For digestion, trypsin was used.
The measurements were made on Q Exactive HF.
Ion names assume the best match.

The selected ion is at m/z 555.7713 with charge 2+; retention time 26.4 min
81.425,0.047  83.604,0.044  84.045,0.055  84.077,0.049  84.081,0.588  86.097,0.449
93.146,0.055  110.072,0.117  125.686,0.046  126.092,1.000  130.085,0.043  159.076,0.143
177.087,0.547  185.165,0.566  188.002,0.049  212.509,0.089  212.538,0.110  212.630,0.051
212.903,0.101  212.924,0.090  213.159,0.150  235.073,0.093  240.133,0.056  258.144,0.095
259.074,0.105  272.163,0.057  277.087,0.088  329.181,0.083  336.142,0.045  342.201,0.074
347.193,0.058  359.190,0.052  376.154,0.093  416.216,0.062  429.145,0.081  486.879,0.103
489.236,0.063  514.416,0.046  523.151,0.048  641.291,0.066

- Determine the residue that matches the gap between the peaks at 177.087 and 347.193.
  The gap comes to 170.106. The residue that fits is lysine (K) with acetylation, residue mass 170.106.

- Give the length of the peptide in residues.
  A total of 10 residues.

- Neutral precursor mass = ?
  1109.528 Da; that is (m/z − 1.00728) times 2.

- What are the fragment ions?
  177.087: y2 +TG | 347.193: y3 +K[Acetyl] | 213.159: b2 +IV | 342.201: b3 +E | 489.236: b4 +M[Oxidation] | 159.076: y2-18 | 329.181: y3-18 | 416.216: y4-18 | 185.165: a2 | 359.190: int TSK[Acetyl] | 376.154: int VEM[Oxidation] | 84.045: imm. E-18 | 86.097: imm. L/I | 126.092: imm. K(ac)-17

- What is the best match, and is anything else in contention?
  IVEM[Oxidation]STSK[Acetyl]TG (almost certain)

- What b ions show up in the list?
  b2, b3 and b4.

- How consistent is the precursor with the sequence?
  From the calculated m/z, 555.7710, an error of +0.5 ppm follows.

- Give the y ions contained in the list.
  y2 and y3.